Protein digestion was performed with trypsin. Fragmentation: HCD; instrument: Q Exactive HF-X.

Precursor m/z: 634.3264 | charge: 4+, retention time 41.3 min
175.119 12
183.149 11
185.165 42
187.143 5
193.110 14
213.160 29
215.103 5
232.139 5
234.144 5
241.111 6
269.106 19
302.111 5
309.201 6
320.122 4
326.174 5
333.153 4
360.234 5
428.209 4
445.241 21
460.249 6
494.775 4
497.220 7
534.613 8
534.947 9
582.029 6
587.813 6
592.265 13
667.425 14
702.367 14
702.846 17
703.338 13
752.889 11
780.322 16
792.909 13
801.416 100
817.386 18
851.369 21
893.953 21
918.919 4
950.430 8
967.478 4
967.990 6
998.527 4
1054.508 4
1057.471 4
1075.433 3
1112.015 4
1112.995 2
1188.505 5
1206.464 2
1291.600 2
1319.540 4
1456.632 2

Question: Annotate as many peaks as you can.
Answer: y1 = 175.119, a2 = 185.165, b2 = 213.160, int. VD = 215.103, int. FGQ = 333.153, y7^2 = 445.241, y8^2 = 494.775, y14^3 = 534.613, y14^3 isotope = 534.947, y10^2 = 587.813, y12^2 = 702.367, y19^3 = 703.338, y13^2 = 752.889, y14-NH3^2 = 792.909, y14^2 = 801.416, y16^2 = 893.953, y17^2 = 967.478, y19^2 = 1054.508, y20^2 = 1112.015

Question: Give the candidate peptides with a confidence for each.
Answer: VLVDSSFGQPTTQGEVRKEEATR - 99%

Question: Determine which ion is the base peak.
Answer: m/z 801.416 corresponds to y14^2, i.e. the last 14 residues (PTTQGEVRKEEATR), charge 2+.

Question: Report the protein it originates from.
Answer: Cleavage and polyadenylation specificity factor subunit 1 (Cpsf1, Q9EPU4), residues 815 to 837.

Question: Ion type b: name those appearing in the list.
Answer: b2.

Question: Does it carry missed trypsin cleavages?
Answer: The enzyme failed to cut after R17 and K18, giving a count of 2.